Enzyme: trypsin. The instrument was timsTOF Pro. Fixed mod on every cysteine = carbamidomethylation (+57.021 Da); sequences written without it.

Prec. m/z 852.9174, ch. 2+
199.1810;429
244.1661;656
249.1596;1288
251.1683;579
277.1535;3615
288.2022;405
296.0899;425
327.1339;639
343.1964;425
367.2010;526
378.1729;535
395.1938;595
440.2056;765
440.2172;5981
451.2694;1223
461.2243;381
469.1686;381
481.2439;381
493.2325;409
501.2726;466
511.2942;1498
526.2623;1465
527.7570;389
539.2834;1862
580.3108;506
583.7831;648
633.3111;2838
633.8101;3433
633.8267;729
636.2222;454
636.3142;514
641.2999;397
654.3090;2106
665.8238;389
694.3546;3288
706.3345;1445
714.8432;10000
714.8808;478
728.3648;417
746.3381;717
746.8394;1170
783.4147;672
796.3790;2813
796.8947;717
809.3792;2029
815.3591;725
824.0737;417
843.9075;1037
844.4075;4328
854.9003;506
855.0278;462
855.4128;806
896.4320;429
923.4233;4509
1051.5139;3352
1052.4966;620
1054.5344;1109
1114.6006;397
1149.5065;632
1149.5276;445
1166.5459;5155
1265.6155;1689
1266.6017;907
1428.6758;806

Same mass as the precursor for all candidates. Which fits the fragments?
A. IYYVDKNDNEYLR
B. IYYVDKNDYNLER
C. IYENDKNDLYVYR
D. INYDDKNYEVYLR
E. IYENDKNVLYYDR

Answer: A
The counts of b and y ions that match are 19 for A, 16 for B, 4 for C, 3 for D and 4 for E.

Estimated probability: 99%
What each peak is: y2 +LR = 288.20, y3 +Y = 451.27, y4 +E = 580.31, y5 +N = 694.35, y6 +D = 809.38, y7 +N = 923.42, y8 +K = 1051.51, y8++ = 526.26, y9 +D = 1166.55, y9++ = 583.78, y10 +V = 1265.62, y10++ = 633.31, y11 +Y = 1428.68, y11++ = 714.84, y12++ +Y = 796.38, b2 +IY = 277.15, b3 +Y = 440.22, b4 +V = 539.28, b5 +D = 654.31, y9-NH3 = 1149.53, y11-NH3++ = 706.33, a2 = 249.16, a4 = 511.29, prec-H2O++ = 843.91, prec-NH3++ = 844.41, internal YY = 327.13, internal VDK = 343.20, y10++ iso1 = 633.81